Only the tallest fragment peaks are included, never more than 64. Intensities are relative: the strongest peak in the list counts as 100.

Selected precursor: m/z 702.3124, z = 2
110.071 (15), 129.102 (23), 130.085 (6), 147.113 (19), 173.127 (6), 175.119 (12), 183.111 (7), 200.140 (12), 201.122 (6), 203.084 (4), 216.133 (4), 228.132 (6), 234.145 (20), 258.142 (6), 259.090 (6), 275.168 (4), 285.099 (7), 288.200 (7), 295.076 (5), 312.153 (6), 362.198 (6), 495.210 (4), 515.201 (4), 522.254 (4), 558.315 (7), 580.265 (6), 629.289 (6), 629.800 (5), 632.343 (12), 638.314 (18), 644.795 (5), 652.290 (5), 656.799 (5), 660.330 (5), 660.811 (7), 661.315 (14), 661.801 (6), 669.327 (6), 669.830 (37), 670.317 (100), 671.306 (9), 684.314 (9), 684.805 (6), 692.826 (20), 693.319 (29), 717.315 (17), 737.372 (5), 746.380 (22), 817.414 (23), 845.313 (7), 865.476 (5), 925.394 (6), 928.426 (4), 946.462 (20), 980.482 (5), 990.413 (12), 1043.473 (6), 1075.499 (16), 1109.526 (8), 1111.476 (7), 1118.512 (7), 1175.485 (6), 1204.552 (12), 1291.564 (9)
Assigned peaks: y1 +K (147.113) | y2 +S (234.145) | y6 (737.372) | y7 +K (865.476) | y8 +D (980.482) | y9 +E (1109.526) | b2 +M[Oxidation]M[Oxidation] (295.076) | y1-H2O (129.102) | y1-NH3 (130.085) | y2-H2O (216.133) | prec-H2O++ (693.319)
Assignment: M[Oxidation]M[Oxidation]EDKENFLSK
Confidence: 90%
Modifications: oxidation on M1 and oxidation on M2 | Chemical formula: C58H94N14O22S2 | Monoisotopic mass: 1402.6109 Da | Cleavages seen: 6 of 10 | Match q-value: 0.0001 | Precursor neutral mass: 1402.610 Da | Order not shown by the fragments: E6-L9

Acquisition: Biological source: Scophthalmus maximus. Sample conditions: material: liver lipid droplets; time: 48 hours post-injection; treatment: PBS injection (control). Protease for the digest: trypsin. Spectra were recorded on Q Exactive HF using HCD fragmentation.